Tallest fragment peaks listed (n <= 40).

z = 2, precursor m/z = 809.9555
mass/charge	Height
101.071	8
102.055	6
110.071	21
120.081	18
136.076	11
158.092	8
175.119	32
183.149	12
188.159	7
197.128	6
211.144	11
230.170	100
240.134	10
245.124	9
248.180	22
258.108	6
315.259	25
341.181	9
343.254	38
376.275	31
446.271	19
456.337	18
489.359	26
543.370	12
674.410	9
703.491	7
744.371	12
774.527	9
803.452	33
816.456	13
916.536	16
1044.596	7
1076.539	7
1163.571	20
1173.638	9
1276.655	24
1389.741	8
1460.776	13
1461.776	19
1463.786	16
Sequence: [+229.1629]-LLSMELQEALSR, secure
Mods: a TMT 6/10/11-plex tag on the N-terminus
Intensity explained: 61%
Backbone bonds with an ion: 9 of 11
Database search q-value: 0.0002
Observed mass: 1617.896 Da
Order not fixed by the main ion series: A9-S11
Labelled peaks: 230.170: tag ion, 343.254: b1, 803.452: b5, 175.119: y1, 315.259: a1, 1276.655: y11, 1163.571: y10, 446.271: y4, 456.337: b2, 916.536: b6, 816.456: y7, 543.370: b3, 245.124: y2-NH3, 674.410: b4, 1173.638: b8, 158.092: y1-NH3, 101.071: imm. Q, 1044.596: b7, 1076.539: y9, 102.055: imm. E, 258.108: int(QE)

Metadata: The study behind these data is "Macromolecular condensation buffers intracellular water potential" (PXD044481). The sample material stems from Mus musculus. Digestion: trypsin. Tandem mass spectra were obtained on Q Exactive by means of HCD fragmentation.